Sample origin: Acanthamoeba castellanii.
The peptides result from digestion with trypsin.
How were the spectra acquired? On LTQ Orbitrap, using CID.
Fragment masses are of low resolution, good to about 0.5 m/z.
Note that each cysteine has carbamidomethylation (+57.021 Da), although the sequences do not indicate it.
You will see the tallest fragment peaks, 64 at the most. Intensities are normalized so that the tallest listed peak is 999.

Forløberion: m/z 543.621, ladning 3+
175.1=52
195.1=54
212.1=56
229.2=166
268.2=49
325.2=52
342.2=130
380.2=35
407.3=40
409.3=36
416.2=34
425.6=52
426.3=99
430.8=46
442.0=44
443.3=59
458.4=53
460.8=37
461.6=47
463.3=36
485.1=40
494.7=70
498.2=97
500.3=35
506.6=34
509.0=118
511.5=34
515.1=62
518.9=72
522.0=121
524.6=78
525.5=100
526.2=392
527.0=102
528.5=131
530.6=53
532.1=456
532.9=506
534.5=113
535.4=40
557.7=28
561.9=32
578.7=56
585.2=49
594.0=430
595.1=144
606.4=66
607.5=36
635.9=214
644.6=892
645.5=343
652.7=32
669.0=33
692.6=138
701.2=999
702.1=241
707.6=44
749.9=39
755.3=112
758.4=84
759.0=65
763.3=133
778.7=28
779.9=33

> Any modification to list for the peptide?
No reportable modification.

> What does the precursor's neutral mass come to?
1627.841 Da [(m/z − 1.00728) × 3].

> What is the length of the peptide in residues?
15 residues.

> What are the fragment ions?
175.1: y1 +R | 606.4: y5 | 458.4: y8(2+) +HAT | 509.0: y9(2+) +T | 594.0: y11(2+) +LG | 644.6: y12(2+) +T | 701.2: y13(2+) +L | 758.4: y14(2+) +N | 229.2: b2 +NN | 342.2: b3 +L | 443.3: b4 +T | 426.3: b8(2+) | 212.1: b2-NH3

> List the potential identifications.
NNLTLGTHATANFVR
ID confidence: near certain
Also possible: none